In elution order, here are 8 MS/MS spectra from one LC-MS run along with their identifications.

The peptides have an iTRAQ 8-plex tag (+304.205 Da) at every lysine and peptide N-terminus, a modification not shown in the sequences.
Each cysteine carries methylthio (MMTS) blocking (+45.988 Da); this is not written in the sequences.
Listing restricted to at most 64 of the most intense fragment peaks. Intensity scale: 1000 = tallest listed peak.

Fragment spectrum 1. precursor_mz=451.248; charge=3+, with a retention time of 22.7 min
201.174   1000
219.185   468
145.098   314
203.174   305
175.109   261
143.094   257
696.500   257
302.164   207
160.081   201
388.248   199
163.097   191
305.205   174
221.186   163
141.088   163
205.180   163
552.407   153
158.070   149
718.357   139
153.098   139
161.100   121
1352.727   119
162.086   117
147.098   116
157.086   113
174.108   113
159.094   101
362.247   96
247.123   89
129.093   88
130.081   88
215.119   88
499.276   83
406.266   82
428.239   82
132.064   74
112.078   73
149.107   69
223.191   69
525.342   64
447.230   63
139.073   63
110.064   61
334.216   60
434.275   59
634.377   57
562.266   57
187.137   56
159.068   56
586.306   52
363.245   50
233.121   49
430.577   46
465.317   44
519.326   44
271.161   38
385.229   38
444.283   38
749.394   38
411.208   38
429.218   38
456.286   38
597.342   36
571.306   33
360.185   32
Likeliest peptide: TLDDSANRR
Confidence: 0.90
Peak identities: 302.16: y(5) 2+; 406.27: b(1); 428.24: y(3)-NH3; 499.28: y(4)-NH3; 586.31: y(5)-NH3; 634.38: b(3); 718.36: y(6); 749.39: b(4)

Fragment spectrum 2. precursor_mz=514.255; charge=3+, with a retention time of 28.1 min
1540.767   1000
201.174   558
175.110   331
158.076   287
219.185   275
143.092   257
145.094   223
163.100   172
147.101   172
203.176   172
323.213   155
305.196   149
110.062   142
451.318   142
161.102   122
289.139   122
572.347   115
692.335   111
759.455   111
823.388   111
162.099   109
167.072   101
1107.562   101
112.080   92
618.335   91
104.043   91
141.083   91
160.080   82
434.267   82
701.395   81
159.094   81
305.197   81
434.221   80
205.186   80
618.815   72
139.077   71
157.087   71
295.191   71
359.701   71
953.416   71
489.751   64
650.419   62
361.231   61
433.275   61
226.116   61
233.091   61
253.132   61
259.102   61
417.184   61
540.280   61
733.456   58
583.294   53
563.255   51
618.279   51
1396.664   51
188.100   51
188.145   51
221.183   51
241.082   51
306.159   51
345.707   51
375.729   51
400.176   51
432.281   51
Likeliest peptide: QREMEEQMR
Confidence: 0.90
Peak identities: 295.19: b(2) 2+; 306.16: y(2); 417.18: y(3)-NH3; 433.28: b(1); 434.22: y(3); 489.75: b(5) 2+; 563.26: y(4); 572.35: b(2)-NH3; 701.40: b(3)-NH3; 1107.56: b(6); 1540.77: prec

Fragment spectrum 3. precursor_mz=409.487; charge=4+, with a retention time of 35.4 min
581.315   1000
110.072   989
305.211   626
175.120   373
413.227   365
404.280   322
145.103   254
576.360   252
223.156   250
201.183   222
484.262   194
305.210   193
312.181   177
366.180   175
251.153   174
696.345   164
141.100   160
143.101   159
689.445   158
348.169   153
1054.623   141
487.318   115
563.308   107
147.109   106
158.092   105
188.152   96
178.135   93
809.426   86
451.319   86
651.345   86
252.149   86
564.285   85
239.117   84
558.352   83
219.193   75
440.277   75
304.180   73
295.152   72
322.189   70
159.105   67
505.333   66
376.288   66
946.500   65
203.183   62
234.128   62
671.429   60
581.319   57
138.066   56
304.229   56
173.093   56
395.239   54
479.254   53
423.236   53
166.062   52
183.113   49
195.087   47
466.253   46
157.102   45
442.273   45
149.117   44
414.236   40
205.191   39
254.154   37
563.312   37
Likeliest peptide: VTAIHIDPATHR
Confidence: 0.99
Peak identities: 110.07: imm H; 158.09: y(1)-NH3; 173.09: int(TA); 175.12: y(1); 223.16: int(IH-CO); 239.12: int(TH); 251.15: int(IH); 295.15: y(2)-NH3; 305.21: whole tag; 312.18: y(2); 322.19: int(AIH); 366.18: int(HID); 376.29: a(1); 404.28: b(1); 413.23: y(3); 423.24: int(TAIH); 466.25: y(4)-H2O; 484.26: y(4); 487.32: b(2)-H2O; 505.33: b(2); 558.35: b(3)-H2O; 563.31: y(5)-H2O; 564.29: y(5)-NH3; 576.36: b(3); 581.32: y(5); 671.43: b(4)-H2O; 689.45: b(4); 696.35: y(6); 809.43: y(7); 946.50: y(8); 1054.62: b(7)

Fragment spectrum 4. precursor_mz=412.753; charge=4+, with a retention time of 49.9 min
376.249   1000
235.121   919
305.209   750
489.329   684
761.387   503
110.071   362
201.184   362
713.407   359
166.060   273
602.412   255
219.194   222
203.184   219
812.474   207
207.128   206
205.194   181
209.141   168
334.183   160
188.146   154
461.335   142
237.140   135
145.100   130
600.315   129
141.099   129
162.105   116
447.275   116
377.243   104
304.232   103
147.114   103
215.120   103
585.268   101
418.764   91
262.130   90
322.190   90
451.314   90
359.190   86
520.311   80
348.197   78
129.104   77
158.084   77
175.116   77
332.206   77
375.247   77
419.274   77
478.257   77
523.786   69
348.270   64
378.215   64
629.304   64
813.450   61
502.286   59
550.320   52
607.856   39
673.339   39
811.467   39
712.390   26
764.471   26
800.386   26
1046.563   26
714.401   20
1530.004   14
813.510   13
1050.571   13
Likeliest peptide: ALLPHVLCK
Confidence: 0.99
Peak identities: 110.07: imm H; 305.21: whole tag; 334.18: int(PHV); 376.25: b(1); 418.76: b(5) 2+; 451.31: y(1); 461.34: a(2); 489.33: b(2); 523.79: y(6) 2+; 600.32: y(2); 602.41: b(3); 713.41: y(3); 812.47: y(4); 1046.56: y(6)

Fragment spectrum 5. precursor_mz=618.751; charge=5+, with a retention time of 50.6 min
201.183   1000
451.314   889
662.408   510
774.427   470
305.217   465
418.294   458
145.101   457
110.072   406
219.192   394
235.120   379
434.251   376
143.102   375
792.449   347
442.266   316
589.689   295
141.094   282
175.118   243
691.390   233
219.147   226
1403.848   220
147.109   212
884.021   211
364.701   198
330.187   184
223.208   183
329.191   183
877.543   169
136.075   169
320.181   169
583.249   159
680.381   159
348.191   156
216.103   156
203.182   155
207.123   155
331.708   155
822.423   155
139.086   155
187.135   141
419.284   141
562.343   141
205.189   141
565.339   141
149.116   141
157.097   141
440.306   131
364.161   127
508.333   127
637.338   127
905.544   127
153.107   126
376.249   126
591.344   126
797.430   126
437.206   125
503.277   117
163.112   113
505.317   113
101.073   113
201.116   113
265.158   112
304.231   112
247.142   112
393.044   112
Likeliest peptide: ISGETIFVTAPHEATAGIIGVNRK
Confidence: 0.90
Peak identities: 110.07: imm H; 348.19: int(FVT); 364.16: int(PHE); 418.29: b(1); 451.31: y(1); 505.32: b(2); 562.34: b(3); 691.39: b(4); 774.43: b(5)-H2O; 792.45: b(5); 877.54: y(5); 884.02: y(14) 2+; 1403.85: y(11)

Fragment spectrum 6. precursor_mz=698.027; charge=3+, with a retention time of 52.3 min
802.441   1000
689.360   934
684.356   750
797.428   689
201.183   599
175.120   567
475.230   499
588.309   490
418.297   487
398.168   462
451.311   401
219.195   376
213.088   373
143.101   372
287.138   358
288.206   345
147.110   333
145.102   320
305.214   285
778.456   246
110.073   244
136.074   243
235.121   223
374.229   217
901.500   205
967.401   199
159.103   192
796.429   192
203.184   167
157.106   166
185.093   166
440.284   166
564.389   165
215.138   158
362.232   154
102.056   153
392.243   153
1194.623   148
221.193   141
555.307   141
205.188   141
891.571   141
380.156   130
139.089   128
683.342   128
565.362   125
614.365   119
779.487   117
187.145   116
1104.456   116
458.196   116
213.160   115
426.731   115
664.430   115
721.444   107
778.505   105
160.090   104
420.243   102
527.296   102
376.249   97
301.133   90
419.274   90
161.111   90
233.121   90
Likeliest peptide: IFVGGIPHNCGETELR
Confidence: 0.99
Peak identities: 102.06: imm E; 110.07: imm H; 175.12: y(1); 288.21: y(2); 305.21: whole tag; 418.30: b(1); 565.36: b(2); 664.43: b(3); 721.44: b(4); 891.57: b(6); 967.40: y(8); 1104.46: y(9)

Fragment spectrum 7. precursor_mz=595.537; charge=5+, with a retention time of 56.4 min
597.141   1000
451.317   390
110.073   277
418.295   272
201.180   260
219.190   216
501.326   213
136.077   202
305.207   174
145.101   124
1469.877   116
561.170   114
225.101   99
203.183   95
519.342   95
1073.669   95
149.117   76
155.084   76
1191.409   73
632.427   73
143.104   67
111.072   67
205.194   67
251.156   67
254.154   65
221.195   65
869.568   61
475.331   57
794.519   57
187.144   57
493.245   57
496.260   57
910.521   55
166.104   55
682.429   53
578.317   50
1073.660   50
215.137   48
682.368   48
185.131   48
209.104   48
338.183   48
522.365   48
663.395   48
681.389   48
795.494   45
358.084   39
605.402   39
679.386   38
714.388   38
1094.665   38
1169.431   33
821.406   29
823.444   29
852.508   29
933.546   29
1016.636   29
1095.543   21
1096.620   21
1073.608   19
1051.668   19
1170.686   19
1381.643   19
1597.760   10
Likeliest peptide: LTLYDIAHTPGVAADLSHIETK
Confidence: 0.90
Peak identities: 110.07: imm H; 136.08: imm Y; 338.18: int(LSH); 418.30: b(1); 451.32: y(1); 501.33: b(2)-H2O; 519.34: b(2); 632.43: b(3); 663.40: y(3)-H2O; 795.49: b(4); 910.52: b(5)

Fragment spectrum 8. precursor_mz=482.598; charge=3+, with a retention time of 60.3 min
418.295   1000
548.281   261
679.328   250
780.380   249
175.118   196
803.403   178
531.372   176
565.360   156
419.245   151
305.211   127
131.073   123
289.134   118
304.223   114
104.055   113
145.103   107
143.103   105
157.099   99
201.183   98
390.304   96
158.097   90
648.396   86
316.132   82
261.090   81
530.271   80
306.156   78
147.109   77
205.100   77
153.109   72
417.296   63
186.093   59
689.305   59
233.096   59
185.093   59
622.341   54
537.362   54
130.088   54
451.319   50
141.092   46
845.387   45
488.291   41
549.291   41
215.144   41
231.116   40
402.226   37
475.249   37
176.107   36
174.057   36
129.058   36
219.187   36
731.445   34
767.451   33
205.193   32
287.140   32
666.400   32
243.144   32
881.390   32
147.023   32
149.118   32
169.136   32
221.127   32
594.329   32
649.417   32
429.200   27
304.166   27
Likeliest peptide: LFTTMELMR
Confidence: 0.99
Peak identities: 104.06: imm M; 175.12: y(1); 205.10: int(TM-CO); 233.10: int(TM); 261.09: int(ME); 289.13: y(2)-NH3; 305.21: whole tag; 306.16: y(2); 390.30: a(1); 418.30: b(1); 419.25: y(3); 530.27: y(4)-H2O; 537.36: a(2); 548.28: y(4); 565.36: b(2); 648.40: b(3)-H2O; 666.40: b(3); 679.33: y(5); 767.45: b(4); 780.38: y(6)

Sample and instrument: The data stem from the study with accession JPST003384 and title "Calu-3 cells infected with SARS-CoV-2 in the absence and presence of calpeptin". Material from Homo sapiens was analysed. Proteins were digested with trypsin. Measured on TripleTOF 5600.